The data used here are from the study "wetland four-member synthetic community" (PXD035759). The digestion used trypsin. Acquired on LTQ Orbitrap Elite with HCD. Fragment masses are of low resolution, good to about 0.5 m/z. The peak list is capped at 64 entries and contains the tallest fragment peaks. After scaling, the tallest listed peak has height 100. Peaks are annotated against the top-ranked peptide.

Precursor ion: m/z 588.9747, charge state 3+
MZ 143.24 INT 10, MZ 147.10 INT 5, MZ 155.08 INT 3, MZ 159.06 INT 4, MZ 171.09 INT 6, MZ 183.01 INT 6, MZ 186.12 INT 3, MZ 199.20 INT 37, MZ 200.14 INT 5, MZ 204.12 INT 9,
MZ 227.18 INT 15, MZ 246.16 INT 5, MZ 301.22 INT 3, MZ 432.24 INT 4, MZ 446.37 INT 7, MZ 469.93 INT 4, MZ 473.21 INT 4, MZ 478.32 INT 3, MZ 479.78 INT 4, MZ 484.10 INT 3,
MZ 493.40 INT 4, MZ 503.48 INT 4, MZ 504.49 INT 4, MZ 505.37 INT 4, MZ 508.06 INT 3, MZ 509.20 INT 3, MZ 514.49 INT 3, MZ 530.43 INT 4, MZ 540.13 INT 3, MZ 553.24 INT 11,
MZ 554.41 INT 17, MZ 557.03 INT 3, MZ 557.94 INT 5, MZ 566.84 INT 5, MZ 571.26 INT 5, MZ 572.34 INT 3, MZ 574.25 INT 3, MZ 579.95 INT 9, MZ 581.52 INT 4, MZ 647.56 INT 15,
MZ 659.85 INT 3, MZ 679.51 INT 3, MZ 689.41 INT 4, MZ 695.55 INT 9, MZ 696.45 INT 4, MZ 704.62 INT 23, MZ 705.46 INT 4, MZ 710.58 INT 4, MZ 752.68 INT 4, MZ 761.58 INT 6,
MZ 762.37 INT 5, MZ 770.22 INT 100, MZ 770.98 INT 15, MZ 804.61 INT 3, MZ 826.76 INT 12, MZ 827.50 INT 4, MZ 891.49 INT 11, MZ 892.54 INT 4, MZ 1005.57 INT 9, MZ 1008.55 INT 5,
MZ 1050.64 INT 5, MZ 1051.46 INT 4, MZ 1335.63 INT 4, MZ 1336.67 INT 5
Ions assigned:
147.10	y1 +K
204.12	y2 +G
246.16	y5++ +TAD
689.41	y7 +PT
1008.55	y9 +YR
554.41	y10++ +V
647.56	y11++ +W
704.62	y12++ +N
770.22	y13++ +M
826.76	y14++ +I
227.18	b2 +LI
186.12	y2-H2O
301.22	y3-H2O
473.21	y5-H2O
574.25	y6-H2O
695.55	y12-H2O++
199.20	a2
159.06	immonium W
Best hit: LIMNWVYRPTTADGK (confidence 99%)
Elemental formula: C80H125N21O22S; Calculated monoisotopic mass: 1763.9029 Da; Intensity explained: 54%; Cleavages seen: 10 of 14; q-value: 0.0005; Source protein: Large ribosomal subunit protein bL17 (rplQ, B8I809); Organism: Ruminiclostridium cellulolyticum; Measured neutral mass: 1763.902 Da; Stretches of unproven order: Y7-R8, P9-T10, T11-D13